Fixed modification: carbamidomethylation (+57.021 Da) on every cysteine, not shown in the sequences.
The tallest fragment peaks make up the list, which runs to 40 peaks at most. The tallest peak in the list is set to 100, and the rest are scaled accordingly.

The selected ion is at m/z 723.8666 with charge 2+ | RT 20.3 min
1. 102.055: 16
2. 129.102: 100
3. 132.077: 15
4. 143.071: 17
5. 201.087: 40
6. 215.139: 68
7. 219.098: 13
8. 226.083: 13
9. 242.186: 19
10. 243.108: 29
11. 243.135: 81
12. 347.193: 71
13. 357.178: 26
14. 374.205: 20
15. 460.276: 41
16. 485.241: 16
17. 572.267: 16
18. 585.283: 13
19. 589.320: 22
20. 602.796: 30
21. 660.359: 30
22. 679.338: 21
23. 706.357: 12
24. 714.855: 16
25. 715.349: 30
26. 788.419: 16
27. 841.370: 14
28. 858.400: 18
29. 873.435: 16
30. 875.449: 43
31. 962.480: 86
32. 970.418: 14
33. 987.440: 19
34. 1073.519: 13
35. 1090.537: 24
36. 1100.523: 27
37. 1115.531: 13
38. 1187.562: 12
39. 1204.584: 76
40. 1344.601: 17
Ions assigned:
mz,ion
219.098,y2 +EA
347.193,y3 +K
460.276,y4 +L
589.320,y5 +E
660.359,y6 +A
788.419,y7 +Q
875.449,y8 +S
962.480,y9 +S
1090.537,y10 +Q
1204.584,y11 +N
602.796,y11++
243.135,b2 +LE
357.178,b3 +N
485.241,b4 +Q
572.267,b5 +S
858.400,b8 +SQA
987.440,b9 +E
1100.523,b10 +L
679.338,b12++ +KE
201.087,y2-H2O
1073.519,y10-NH3
1187.562,y11-NH3
841.370,b8-NH3
970.418,b9-NH3
215.139,a2
714.855,precursor-H2O++
715.349,precursor-NH3++
242.186,LK internal
243.108,NQ internal
102.055,Imm-E
Candidate: LENQSSQAELKEA, probability 99%
Modifications: none
Formula: C59H99N17O25
Theoretical neutral mass: 1445.6998 Da
Error: +13.0 ppm
Share of listed intensity explained: 80%
Backbone bonds with an ion: 11 of 12
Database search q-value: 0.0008
Source protein: Chromogranin-A (CHGA, P10645)
Position in protein: 108-120
Protein's organism: Homo sapiens

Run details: The sample was obtained from Homo sapiens. Sample details: genotype: wild type. Enzyme field: none; sample not digested. Run on Orbitrap Exploris 480.